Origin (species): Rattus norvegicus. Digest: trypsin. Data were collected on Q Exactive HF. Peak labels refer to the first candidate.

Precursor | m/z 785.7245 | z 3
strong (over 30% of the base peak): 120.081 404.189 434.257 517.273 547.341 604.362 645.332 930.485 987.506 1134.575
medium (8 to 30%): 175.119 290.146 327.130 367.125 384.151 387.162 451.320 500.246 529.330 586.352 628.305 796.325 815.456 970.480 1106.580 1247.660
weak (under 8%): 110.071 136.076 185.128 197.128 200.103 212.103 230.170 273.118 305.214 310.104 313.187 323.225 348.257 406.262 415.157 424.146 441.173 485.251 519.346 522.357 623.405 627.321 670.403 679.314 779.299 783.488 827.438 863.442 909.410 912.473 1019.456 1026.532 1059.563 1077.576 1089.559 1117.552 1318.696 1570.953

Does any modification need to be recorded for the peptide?
Yes: a TMTpro tag on the N-terminus and trioxidation on C13.

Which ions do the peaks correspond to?
987.506 (b7); 120.081 (Imm-F); 517.273 (y4); 604.362 (b3); 404.189 (y3); 645.332 (y5); 547.341 (b2); 1134.575 (b8); 434.257 (b1); 930.485 (b6); 290.146 (y2); 175.119 (y1); 1106.580 (a8); 384.151 (internal GPND); 815.456 (b5); 628.305 (y5-NH3); 586.352 (b3-H2O); 796.325 (y6); 970.480 (b7-NH3); 387.162 (y3-NH3); 327.130 (internal PND); 529.330 (b2-H2O); 1247.660 (b9); 500.246 (y4-NH3); 212.103 (internal PN); 1019.456 (y8-H2O); 519.346 (a2); 313.187 (internal LAQ); 305.214 (whole tag); 627.321 (y5-H2O); 406.262 (a1); 200.103 (internal AQ); 1318.696 (b10); 912.473 (b6-H2O); 779.299 (y6-NH3); 1117.552 (b8-NH3); 909.410 (y7); 185.128 (internal LA); 273.118 (y2-NH3)

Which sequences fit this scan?
[+304.2071]-EIGPNDGFLAQLC[+47.9847]QLNDR
Confidence in the match: 0.90
Not ruled out: nothing close

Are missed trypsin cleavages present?
None present.

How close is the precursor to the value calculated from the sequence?
The mass error is +0.8 ppm, as the calculated m/z is 785.7238.